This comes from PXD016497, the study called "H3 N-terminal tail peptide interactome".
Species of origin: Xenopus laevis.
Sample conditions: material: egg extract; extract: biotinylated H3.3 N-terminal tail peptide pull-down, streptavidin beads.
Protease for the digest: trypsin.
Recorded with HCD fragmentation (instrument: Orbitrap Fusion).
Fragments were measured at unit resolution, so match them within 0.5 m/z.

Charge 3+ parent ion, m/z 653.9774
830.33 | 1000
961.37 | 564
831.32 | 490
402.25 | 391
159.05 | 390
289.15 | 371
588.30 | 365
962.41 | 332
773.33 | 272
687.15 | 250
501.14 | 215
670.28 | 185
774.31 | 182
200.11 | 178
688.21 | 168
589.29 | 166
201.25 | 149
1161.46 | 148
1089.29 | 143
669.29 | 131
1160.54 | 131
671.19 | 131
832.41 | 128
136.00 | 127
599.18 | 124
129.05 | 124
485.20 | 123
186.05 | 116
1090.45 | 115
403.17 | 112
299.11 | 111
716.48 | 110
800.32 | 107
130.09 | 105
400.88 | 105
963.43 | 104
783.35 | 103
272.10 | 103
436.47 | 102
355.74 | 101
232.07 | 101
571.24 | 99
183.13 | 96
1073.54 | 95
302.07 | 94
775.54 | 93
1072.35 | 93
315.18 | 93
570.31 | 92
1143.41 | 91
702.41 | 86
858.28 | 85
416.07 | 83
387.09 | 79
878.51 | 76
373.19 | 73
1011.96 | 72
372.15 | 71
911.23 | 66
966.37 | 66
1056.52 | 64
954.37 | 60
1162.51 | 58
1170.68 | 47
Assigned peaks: 232.07 -> y2, 289.15 -> y3, 402.25 -> y4, 588.30 -> y5, 773.33 -> y7, 387.09 -> y7++, 830.33 -> y8, 961.37 -> y9, 1160.54 -> y11, 302.07 -> b2, 373.19 -> b3, 687.15 -> b6, 800.32 -> b7, 272.10 -> y3-NH3, 570.31 -> y5-H2O, 571.24 -> y5-NH3, 878.51 -> y17-H2O++, 599.18 -> b5-NH3, 669.29 -> b6-H2O, 783.35 -> b7-NH3, 159.05 -> imm W, 403.17 -> y4 isotope, 589.29 -> y5 isotope, 831.32 -> y8 isotope, 962.41 -> y9 isotope
Putative peptide: WDAENAIAQMGGQWLGGR
Match confidence: confident
Alternative assignments: -
Chemical formula: C85H126N26O26S; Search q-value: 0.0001; Measured neutral mass: 1958.910 Da; Residues whose order the peaks leave open: W1-D2, E4-A6, A8-Q9, G12-Q13, G17-R18